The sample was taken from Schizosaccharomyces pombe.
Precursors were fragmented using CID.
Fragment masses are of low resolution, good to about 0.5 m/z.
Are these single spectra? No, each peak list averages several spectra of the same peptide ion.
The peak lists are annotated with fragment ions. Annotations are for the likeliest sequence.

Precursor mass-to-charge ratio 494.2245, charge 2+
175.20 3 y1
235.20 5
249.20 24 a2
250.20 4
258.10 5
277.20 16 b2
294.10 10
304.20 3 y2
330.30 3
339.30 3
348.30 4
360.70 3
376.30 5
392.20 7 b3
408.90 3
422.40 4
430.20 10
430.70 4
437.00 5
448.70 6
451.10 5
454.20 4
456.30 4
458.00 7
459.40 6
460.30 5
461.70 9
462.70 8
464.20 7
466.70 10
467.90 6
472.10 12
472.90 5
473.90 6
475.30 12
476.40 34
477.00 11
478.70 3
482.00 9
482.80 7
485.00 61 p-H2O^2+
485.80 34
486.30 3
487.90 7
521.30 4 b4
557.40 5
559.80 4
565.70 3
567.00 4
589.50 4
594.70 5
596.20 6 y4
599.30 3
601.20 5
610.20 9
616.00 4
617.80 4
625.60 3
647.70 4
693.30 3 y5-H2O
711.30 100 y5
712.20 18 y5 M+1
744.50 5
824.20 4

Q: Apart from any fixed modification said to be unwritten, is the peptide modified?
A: None.

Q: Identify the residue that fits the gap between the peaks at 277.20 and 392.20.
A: The two peaks differ by 115.00; this matches aspartate (D), residue mass 115.03.

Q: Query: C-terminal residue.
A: Arginine, R.

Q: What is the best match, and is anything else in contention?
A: YLDEYER
Confidence: 0.99
Other possibilities: none close

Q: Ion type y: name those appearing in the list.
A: y1, y2, y4 and y5.

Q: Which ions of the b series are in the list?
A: b2, b3 and b4.

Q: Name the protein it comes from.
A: Uncharacterized urease accessory protein UreF-like (SPAC29A4.13, O14016), residues 121 to 127.

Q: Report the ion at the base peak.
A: The annotation at m/z 711.30 is y5, which stands for the last 5 residues (DEYER), charge 1+.